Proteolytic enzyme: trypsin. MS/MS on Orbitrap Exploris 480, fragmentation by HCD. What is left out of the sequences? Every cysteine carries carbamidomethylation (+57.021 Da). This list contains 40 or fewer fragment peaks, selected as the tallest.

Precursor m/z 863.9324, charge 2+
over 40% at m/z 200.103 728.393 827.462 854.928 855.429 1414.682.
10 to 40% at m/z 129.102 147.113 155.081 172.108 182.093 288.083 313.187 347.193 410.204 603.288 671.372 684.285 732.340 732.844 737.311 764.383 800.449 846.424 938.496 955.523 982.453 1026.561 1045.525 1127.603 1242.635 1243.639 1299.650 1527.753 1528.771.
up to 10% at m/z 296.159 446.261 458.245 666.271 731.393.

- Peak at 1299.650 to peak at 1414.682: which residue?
  Gap 115.032: aspartate (D), residue mass 115.027.

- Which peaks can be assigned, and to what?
  y1 +K at 147.113 | y3 +AE at 347.193 | y4 +V at 446.261 | y6 +PQ at 671.372 | y7 +G at 728.393 | y8 +V at 827.462 | y9 +Q at 955.523 | y10 +A at 1026.561 | y11 +T at 1127.603 | y12 +D at 1242.635 | y13 +G at 1299.650 | y14 +D at 1414.682 | y15 +I at 1527.753 | y15++ at 764.383 | b2 +QA at 200.103 | b3 +I at 313.187 | y1-H2O at 129.102 | y9-NH3 at 938.496 | b2-H2O at 182.093 | b3-NH3 at 296.159 | b4-H2O at 410.204 | b7-NH3 at 684.285 | b10-NH3 at 982.453 | a2 at 172.108 | p-H2O++ at 854.928 | int(GP) at 155.081 | int(DGD) at 288.083 | p-H2O++ M+1 at 855.429 | y12 M+1 at 1243.639

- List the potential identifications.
  QAIDGDTAQVGPQVAEK
P(correct): 99%
Other contenders: none